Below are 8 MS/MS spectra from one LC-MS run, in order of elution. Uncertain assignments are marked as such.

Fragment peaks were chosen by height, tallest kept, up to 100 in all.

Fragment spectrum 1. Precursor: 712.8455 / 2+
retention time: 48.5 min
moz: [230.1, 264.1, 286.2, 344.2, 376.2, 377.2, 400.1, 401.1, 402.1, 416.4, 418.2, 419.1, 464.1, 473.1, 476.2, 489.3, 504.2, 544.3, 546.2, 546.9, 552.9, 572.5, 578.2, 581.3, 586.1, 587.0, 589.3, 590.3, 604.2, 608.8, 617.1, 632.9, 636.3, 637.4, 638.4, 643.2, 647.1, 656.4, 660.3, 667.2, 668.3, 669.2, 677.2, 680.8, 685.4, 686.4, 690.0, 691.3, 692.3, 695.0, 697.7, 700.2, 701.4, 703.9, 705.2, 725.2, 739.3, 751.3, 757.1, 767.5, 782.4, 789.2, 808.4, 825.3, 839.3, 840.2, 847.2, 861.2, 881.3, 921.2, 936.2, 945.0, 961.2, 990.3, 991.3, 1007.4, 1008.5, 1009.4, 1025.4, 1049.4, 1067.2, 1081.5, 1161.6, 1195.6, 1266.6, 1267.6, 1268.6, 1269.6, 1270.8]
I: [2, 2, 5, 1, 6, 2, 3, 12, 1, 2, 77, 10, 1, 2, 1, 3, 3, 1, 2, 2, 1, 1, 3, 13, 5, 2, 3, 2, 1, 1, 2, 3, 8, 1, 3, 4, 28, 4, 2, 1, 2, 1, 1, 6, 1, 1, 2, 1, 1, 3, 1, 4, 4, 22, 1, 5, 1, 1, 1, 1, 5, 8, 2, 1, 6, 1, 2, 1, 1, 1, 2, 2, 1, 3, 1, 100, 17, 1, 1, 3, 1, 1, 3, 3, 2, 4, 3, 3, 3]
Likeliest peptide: [TMT6plex]-SFNFGGPAPGMN
Assignment confidence: 99%
Chemical formula: C61[13C]4H94N15[15N]O18S
Organism: Homo sapiens
Measured neutral mass: 1423.676 Da
Termini: one end was not made by the enzyme
Peak annotations: 400.1 = y4-H2O+, 401.1 = y4-NH3+, 402.1 = y4-NH3+ 13C, 418.2 = y4+, 419.1 = y4+ 13C, 489.3 = y5+, 578.2 = b3+, 586.1 = y6+, 587.0 = y6+ 13C, 643.2 = y7+, 700.2 = y8+, 703.9 = precursor-H2O++, 725.2 = b4+, 782.4 = b5+, 839.3 = b6+, 840.2 = b6+ 13C, 847.2 = y9+, 936.2 = b7+, 990.3 = b8-NH3+, 991.3 = b8-NH3+ 13C, 1007.4 = b8+, 1008.5 = b8+ 13C, 1161.6 = b10+

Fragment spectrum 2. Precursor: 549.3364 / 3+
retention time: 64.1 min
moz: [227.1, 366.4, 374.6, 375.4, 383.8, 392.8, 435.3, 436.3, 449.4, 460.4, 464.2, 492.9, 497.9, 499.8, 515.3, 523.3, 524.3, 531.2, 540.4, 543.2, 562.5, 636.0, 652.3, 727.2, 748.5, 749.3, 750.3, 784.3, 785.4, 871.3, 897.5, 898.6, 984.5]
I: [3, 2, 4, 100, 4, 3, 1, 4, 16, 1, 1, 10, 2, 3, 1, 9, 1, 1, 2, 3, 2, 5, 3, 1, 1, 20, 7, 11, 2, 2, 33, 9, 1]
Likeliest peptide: [TMT6plex]-TLVPSGLPEFK[TMT6plex]
Assignment confidence: 99%
Chemical formula: C72[13C]8H130N14[15N]2O20
Organism: Homo sapiens
Measured neutral mass: 1644.987 Da
Termini: one end was not made by the enzyme
Peak annotations: 375.4 = y4++, 383.8 = b6-H2O++, 392.8 = b6++, 449.4 = b7++, 523.3 = y2+, 524.3 = y2+ 13C, 636.0 = b10++, 652.3 = y3+, 749.3 = y4+, 750.3 = y4+ 13C, 784.3 = b6+, 785.4 = b6+ 13C, 897.5 = b7+, 898.6 = b7+ 13C

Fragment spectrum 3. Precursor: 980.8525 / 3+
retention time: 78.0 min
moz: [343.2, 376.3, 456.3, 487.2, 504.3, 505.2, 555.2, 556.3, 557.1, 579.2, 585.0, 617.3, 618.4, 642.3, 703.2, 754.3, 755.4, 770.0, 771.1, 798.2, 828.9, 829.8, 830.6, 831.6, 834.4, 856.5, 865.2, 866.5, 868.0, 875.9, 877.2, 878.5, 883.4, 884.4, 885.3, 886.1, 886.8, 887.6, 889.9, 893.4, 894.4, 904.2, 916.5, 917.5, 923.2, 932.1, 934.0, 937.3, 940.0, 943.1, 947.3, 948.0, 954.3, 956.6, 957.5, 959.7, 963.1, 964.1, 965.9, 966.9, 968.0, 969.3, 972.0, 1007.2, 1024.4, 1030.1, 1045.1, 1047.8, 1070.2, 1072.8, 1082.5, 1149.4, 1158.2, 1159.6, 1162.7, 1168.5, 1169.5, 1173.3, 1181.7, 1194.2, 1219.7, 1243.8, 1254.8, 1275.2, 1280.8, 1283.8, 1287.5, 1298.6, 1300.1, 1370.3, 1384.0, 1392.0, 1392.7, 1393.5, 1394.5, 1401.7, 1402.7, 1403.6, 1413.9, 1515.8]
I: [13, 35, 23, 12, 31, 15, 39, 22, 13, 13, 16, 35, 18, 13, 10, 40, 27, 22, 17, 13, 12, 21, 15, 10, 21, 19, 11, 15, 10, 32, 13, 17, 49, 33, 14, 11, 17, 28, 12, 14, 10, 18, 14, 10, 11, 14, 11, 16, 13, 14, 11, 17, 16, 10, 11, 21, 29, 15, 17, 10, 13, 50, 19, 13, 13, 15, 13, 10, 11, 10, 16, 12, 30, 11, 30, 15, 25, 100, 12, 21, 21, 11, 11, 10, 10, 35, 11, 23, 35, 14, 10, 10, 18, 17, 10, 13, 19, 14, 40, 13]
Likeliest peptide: [TMT6plex]-ILVSC[Carbamidomethyl]N[Deamidated]NQQDLQEWVEHLQK[TMT6plex]
Assignment confidence: 40%
Competing matches: [TMT6plex]-ILVSC[Carbamidomethyl]NNQ[Deamidated]QDLQEWVEHLQK[TMT6plex] (25%); [TMT6plex]-ILVSC[Carbamidomethyl]NN[Deamidated]QQDLQEWVEHLQK[TMT6plex] (20%); [TMT6plex]-ILVSC[Carbamidomethyl]NNQQ[Deamidated]DLQEWVEHLQK[TMT6plex] (5%)
Organism: Homo sapiens
Measured neutral mass: 2939.536 Da
Peak annotations, assuming the first: 343.2 = b1+, 376.3 = y1+, 456.3 = b2+, 487.2 = y2-NH3+, 504.3 = y2+, 555.2 = b3+, 617.3 = y3+, 618.4 = y3+ 13C, 642.3 = b4+, 754.3 = y4+, 770.0 = y10++, 883.4 = y5+, 884.4 = y5+ 13C, 886.8 = b13++, 1070.2 = y15++, 1159.6 = b8+, 1162.7 = b17++, 1168.5 = y7+, 1287.5 = b9+, 1300.1 = y19++, 1402.7 = b10+, 1403.6 = b10+ 13C

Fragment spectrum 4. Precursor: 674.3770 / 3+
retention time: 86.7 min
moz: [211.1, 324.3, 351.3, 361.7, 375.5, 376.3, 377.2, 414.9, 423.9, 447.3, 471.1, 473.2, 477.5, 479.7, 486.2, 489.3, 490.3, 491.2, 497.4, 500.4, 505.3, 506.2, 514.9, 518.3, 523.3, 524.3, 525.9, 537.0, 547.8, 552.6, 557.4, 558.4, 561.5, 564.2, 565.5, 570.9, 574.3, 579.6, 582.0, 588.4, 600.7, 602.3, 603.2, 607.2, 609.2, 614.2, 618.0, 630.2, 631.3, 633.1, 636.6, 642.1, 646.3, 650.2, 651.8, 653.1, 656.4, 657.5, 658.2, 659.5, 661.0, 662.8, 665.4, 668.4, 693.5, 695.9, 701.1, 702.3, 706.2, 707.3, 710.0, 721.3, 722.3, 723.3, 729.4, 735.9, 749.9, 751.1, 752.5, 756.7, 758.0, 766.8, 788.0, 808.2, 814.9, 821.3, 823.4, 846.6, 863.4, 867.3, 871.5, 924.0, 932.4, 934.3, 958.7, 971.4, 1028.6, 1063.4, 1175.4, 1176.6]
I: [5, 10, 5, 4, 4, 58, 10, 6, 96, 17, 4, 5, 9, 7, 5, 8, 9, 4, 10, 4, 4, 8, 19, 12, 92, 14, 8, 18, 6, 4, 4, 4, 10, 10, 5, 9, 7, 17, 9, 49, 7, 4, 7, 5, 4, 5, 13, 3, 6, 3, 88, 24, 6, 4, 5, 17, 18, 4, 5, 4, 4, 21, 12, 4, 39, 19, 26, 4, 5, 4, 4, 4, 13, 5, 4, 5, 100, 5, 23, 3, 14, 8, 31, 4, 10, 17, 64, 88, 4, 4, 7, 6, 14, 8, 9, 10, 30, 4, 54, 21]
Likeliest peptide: [TMT6plex]-EFSNTYGFPIIFK[TMT6plex]
Assignment confidence: 99%
Chemical formula: C93[13C]8H147N17[15N]2O24
Organism: Homo sapiens
Measured neutral mass: 2020.109 Da
Termini: one end was not made by the enzyme
Peak annotations: 376.3 = y1+, 377.2 = y1+ 13C, 423.9 = y5++, 477.5 = b6-H2O++, 497.4 = y6++, 514.9 = b7++, 523.3 = y2+, 524.3 = y2+ 13C, 525.9 = y7++, 579.6 = b8-H2O++, 588.4 = b8++, 636.6 = y3+, 693.5 = b10++, 749.9 = b11++, 823.4 = b12++, 846.6 = y5+, 971.4 = b6+, 1028.6 = b7+, 1175.4 = b8+, 1176.6 = b8+ 13C

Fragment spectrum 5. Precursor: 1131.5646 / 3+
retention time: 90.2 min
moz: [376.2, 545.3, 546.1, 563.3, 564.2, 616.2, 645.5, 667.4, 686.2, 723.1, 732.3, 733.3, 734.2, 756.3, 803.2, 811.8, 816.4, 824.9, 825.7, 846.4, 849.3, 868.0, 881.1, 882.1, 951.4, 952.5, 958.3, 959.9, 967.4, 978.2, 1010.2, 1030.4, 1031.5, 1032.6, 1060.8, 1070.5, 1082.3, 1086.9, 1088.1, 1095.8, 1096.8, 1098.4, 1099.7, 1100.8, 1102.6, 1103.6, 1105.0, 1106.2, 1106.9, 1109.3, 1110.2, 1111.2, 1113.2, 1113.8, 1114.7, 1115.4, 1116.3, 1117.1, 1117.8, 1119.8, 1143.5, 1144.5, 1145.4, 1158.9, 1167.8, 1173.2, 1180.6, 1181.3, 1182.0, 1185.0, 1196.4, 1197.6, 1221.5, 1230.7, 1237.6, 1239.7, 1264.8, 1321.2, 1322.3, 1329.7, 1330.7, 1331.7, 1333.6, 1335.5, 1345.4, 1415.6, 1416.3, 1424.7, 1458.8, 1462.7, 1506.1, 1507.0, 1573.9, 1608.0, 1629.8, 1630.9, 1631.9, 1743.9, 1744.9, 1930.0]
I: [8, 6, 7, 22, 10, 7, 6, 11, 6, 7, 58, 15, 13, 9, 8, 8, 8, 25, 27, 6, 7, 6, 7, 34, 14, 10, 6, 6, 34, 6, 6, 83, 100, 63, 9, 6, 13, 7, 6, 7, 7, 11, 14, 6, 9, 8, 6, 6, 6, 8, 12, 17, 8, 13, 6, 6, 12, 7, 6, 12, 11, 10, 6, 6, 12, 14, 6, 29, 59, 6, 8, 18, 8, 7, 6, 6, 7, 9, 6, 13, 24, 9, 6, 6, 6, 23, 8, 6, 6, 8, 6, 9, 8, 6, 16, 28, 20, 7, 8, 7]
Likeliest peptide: [TMT6plex]-TTLAYGDMNHEWIGN[Deamidated]EWLPSLGLPQYR at M+1
Assignment confidence: 85%
Chemical formula: C152[13C]4H228N37[15N]O45S
Organism: Homo sapiens
Measured neutral mass: 3391.672 Da (M+1 peak)
Peak annotations: 546.1 = y4-NH3+, 563.3 = y4+, 564.2 = y4+ 13C, 616.2 = b4+, 667.4 = b10++, 732.3 = b11++, 824.9 = b12++, 846.4 = y7+, 951.4 = b7+, 952.5 = b7+ 13C, 967.4 = b15++, 1030.4 = y9+, 1031.5 = b16++, 1082.3 = b8+, 1098.4 = y18++, 1143.5 = y10+, 1144.5 = y10+ 13C, 1182.0 = b18++, 1196.4 = b9+, 1321.2 = b21-H2O++, 1329.7 = y11+, 1333.6 = b10+, 1458.8 = y12+, 1462.7 = b11+, 1573.9 = y13+, 1630.9 = y14+, 1631.9 = y14+ 13C, 1743.9 = y15+, 1744.9 = y15+ 13C, 1930.0 = y16+

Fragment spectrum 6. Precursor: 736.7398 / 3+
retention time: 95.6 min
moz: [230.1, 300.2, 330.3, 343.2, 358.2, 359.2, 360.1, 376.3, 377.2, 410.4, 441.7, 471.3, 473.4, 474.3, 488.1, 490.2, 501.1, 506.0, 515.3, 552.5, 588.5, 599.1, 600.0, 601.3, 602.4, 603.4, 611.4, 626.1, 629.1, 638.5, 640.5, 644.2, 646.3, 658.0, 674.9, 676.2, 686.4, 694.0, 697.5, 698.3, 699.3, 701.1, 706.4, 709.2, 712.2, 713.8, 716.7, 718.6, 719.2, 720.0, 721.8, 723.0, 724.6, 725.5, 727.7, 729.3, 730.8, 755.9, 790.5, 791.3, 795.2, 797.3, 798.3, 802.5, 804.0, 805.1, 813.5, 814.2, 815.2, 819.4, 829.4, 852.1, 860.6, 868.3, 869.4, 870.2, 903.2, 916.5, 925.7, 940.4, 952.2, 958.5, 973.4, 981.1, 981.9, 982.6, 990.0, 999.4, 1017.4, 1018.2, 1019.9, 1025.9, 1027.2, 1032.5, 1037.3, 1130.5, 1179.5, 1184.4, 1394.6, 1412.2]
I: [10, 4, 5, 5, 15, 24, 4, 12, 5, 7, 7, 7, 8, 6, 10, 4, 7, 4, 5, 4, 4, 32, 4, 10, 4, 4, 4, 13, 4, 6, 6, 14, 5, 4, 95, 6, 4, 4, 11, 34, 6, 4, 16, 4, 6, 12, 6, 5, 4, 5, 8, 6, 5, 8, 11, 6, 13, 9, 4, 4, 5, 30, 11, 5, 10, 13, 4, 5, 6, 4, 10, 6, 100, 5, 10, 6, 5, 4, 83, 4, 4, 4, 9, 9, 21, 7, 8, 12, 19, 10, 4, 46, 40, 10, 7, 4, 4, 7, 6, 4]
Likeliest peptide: unidentified
Measured neutral mass: 2207.198 Da

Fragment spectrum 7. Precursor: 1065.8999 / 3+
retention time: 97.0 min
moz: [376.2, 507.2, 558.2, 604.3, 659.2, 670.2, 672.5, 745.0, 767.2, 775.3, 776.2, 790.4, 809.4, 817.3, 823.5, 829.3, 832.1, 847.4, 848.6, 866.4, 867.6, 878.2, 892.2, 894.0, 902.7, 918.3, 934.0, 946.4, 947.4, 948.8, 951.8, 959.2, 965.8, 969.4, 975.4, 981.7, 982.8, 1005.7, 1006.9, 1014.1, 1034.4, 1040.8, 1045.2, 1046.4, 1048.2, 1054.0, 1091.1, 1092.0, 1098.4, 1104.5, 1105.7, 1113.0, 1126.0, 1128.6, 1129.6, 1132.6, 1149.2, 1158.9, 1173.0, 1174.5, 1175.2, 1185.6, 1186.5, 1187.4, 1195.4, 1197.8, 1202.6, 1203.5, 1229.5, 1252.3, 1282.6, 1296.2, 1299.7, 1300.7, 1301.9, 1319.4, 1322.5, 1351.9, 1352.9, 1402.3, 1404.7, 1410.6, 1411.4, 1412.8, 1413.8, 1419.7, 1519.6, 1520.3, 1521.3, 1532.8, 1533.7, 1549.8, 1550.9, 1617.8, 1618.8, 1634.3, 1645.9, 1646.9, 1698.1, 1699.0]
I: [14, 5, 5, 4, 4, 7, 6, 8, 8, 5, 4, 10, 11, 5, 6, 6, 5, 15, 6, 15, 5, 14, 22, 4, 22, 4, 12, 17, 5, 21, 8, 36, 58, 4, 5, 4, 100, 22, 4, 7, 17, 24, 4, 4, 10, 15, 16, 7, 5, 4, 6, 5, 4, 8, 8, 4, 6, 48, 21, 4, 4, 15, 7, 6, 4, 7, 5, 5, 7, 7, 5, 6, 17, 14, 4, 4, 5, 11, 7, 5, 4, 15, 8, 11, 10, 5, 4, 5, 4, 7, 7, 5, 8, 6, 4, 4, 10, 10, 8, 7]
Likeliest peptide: [TMT6plex]-QTVTSTPC[Carbamidomethyl]WIELHLN[Deamidated]GPLQWLDK[TMT6plex]
Assignment confidence: 35%
Measured neutral mass: 3194.678 Da
Peak annotations: 376.2 = y1+, 558.2 = b3+, 604.3 = y3+, 659.2 = b4+, 790.4 = y4+, 847.4 = b6+, 848.6 = b6+ 13C, 892.2 = b13++, 948.8 = b14++, 1034.4 = b16++, 1104.5 = b8+, 1128.6 = y7+, 1175.2 = y17++, 1185.6 = y8+, 1186.5 = y8+ 13C, 1410.6 = b22++ or y22-H2O++, 1419.7 = y22++, 1532.8 = b11+, 1550.9 = y11+, 1645.9 = b12+, 1646.9 = b12+ 13C

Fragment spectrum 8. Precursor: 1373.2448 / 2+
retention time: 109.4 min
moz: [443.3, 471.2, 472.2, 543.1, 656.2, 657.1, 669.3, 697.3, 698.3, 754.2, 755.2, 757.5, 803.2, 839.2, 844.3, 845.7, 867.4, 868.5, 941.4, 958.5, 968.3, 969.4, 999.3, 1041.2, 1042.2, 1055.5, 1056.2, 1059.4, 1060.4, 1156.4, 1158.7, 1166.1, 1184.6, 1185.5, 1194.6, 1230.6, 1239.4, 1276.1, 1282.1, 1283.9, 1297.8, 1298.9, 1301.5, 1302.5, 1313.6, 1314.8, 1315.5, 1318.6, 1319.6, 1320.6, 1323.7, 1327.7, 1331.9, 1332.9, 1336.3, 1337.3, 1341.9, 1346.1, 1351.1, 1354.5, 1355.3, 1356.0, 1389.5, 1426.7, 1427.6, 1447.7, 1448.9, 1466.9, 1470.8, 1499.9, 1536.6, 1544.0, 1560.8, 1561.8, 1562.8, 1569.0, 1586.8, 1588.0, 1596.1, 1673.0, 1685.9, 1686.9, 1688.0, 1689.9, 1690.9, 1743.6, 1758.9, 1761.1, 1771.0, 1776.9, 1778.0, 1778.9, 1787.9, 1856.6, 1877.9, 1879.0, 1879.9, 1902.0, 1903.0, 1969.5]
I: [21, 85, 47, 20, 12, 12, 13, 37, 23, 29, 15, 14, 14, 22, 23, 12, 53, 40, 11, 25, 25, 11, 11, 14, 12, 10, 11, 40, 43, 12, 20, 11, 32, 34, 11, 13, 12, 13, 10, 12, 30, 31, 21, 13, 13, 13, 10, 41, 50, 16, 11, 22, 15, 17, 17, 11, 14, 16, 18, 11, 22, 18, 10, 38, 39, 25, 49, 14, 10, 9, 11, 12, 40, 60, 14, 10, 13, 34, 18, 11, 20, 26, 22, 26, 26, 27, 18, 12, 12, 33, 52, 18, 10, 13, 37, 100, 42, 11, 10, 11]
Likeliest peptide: [TMT6plex]-GALPEGITSELEC[Carbamidomethyl]VTNSTLAAIIR at M+1
Assignment confidence: 99%
Chemical formula: C115[13C]4H203N30[15N]O40S
Organism: Homo sapiens
Measured neutral mass: 2744.475 Da (M+1 peak)
Peak annotations: 443.3 = a3+, 471.2 = b3+, 543.1 = y5+, 656.2 = y6+, 669.3 = a5+, 697.3 = b5+, 754.2 = b6+, 755.2 = b6+ 13C, 757.5 = y7+, 844.3 = y8+, 867.4 = b7+, 941.4 = y9-NH3+, 958.5 = y9+, 968.3 = b8+, 969.4 = b8+ 13C, 1055.5 = b9+, 1059.4 = y10+, 1156.4 = a10+, 1158.7 = y11+, 1184.6 = b10+, 1297.8 = b11+, 1318.6 = y12+, 1426.7 = b12+, 1427.6 = b12+ 13C, 1447.7 = y13+, 1560.8 = y14+, 1586.8 = b13+, 1685.9 = b14+, 1689.9 = y15+, 1690.9 = y15+ 13C, 1776.9 = y16+, 1877.9 = y17+

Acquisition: Sample organism: Homo sapiens. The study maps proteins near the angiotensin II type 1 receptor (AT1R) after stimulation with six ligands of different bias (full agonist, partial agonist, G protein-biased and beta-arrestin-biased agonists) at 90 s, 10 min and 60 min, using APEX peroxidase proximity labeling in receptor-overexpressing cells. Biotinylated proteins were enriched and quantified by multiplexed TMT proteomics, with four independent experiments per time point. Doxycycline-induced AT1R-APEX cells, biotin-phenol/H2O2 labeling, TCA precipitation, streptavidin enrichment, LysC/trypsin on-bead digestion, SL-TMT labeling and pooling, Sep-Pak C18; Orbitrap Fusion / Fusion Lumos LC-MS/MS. Protease for the digest: trypsin. Ion dissociation was performed by CID. Low-resolution MS/MS; allow 0.5 m/z on fragment masses.